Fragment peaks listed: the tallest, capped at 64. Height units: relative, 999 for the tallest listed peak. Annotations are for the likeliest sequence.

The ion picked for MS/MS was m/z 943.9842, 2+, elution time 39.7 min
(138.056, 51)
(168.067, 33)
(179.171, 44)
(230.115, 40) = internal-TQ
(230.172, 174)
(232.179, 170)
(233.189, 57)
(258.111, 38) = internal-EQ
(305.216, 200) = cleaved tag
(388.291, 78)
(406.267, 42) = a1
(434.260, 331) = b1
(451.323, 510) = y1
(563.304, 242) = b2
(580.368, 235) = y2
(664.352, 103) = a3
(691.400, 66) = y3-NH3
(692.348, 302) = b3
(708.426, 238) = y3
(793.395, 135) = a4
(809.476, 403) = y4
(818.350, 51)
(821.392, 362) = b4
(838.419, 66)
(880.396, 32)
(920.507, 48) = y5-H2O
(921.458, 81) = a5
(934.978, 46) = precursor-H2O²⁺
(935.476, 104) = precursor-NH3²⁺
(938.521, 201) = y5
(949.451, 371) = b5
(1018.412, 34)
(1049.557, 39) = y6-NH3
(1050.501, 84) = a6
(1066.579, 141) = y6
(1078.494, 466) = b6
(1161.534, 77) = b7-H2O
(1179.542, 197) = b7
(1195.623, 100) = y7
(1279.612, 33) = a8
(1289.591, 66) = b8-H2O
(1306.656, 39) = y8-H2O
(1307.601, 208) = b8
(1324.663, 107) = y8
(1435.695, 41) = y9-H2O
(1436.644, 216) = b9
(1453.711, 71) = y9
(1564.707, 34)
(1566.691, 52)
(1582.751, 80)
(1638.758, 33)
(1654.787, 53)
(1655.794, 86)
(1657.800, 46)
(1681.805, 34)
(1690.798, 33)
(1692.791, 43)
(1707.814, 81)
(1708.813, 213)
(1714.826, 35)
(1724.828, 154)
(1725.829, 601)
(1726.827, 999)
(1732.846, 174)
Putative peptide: [TMTpro]-EEEEQETQEK[TMTpro] - 99%
Calculated mass: 1885.9402 Da
Intensity explained: 63%
Cleavages seen: 9 of 9
Protein match: Neurofilament medium polypeptide (Nefm, P08553)

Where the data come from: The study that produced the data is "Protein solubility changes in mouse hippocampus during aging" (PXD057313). The sample was sourced from Mus musculus. Cleavage enzyme: trypsin. Fragmentation: HCD; instrument: Orbitrap Exploris 480.